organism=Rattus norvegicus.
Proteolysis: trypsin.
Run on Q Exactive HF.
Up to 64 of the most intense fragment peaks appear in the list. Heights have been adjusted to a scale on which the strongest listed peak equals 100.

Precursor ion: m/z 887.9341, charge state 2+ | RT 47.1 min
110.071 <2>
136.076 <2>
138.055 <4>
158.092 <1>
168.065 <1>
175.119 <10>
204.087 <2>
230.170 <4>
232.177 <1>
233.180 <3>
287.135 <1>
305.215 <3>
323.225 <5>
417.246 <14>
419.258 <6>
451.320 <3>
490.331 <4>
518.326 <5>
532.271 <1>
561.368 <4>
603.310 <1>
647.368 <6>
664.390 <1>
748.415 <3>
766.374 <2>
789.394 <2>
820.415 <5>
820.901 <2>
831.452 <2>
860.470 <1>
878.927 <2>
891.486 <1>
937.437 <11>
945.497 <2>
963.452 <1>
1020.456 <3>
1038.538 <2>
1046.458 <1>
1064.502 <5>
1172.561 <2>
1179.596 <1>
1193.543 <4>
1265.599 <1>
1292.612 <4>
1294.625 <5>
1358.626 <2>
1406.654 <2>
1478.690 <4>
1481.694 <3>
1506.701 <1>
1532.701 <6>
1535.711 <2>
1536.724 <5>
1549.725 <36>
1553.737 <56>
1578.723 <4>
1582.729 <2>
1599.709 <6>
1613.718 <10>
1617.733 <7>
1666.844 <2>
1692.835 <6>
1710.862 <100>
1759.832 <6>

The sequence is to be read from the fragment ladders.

Precursor m/z = 887.9341, charge = 2+, neutral mass = 1773.854 Da.

y ladder from the C-terminus, baseline water + proton = 19.018:
y1 175.119: +156.101 = R
y3 417.246: +242.127 = possibly E + L/I (order not shown)
y4 532.271: +115.025 = D
y5 603.310: +71.039 = A
y6 766.374: +163.064 = Y
Remaining mass between the last y ion and MH+: 1008.49 = a stretch that the mass alone does not identify

b fragments, read from the N-terminus, starting with one proton (1.007):
b1 419.258: +418.251 = N with the terminal +304.21
b2 518.326: +99.068 = V
b3 647.368: +129.042 = E
b4 748.415: +101.047 = T
b 1172.561: +424.146 = a stretch that the mass alone does not identify
b 1358.626: +186.065 = possibly W, or A + D, or E + G (order not shown)
From the final b ion to the whole peptide (MH+ minus water): 398.22 = a stretch that the mass alone does not identify

Given the precursor mass, the b ion at 748.415 and the y ion at 766.374 break bonds that are 261.08 apart: possibly C(+57.02) + T, or M(+15.99) + N (order not shown)

These steps get as far as [TMTpro]-NVET[gap 261.08]YAD[gap 242.127]R, leaving the gaps open.

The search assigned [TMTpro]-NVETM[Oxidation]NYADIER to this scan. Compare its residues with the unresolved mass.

261.08: M[Oxidation]N, 261.078 by calculation
242.127: IE, 242.127 by calculation
Calculated mass 1773.853 Da; observed 1773.854 Da.

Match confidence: 99%
Ion assignments: [(136.08, "immonium Y"), (158.09, "y1-NH3"), (175.12, "y1"), (287.14, "y2-NH3"), (305.22, "cleaved tag"), (417.25, "y3"), (419.26, "b1"), (490.33, "a2"), (518.33, "b2"), (532.27, "y4"), (603.31, "y5"), (647.37, "b3"), (748.42, "b4"), (766.37, "y6"), (831.45, "b5-CH4SO"), (878.93, "parent-H2O²⁺"), (945.50, "b6-CH4SO"), (963.45, "y8-CH4SO"), (1064.50, "y9-CH4SO"), (1172.56, "b7"), (1179.60, "b8-CH4SO"), (1193.54, "y10-CH4SO"), (1292.61, "y11-CH4SO"), (1294.63, "b9-CH4SO"), (1358.63, "b9"), (1582.73, "b11-H2O")]